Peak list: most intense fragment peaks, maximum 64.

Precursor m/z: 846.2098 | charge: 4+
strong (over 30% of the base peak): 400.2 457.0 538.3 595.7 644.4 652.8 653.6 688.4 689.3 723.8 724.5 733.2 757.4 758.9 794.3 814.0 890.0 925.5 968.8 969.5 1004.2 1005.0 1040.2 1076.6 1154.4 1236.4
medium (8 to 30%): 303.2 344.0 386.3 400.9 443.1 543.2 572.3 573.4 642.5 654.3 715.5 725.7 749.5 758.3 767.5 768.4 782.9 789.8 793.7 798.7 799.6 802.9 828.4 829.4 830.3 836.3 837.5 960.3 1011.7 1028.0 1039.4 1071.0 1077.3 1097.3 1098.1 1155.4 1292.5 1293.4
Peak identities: y2+ +QR at 303.2, y9+ at 1011.7, y13++ at 733.2, y18++ at 968.8, y19++ +A at 1004.2, y20++ +A at 1039.4, y21++ +D at 1097.3, y22++ +N at 1154.4, y24++ +IY at 1292.5, b2++ +[TMT6plex]-K[TMT6plex]V at 344.0, b4++ +II at 457.0, b5++ +Y at 538.3, b6++ +N at 595.7, b7++ +D at 652.8, b8++ +A at 688.4, b10++ +AS at 767.5, b11++ +A at 802.9, y4-H2O+ at 543.2
Likeliest peptide: [TMT6plex]-K[TMT6plex]VIIYNDAASASPESLPRPAPNAEEQR
Match probability: 99%
Precursor mass error: +0.2 ppm
Matched intensity: 33%
Bonds covered: 13 of 26
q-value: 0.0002
Protein's organism: Paratrimastix pyriformis
Measured neutral mass: 3380.810 Da

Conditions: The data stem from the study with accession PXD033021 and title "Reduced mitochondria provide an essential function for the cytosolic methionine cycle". This sample is of Paratrimastix pyriformis origin. Experimental condition: material: cells; tmt channels: differential centrifugation subcellular fractions (LOPIT). enzyme=trypsin. Which instrument and fragmentation? Orbitrap Fusion and CID. The fragment scans are low resolution (about ±0.5 m/z).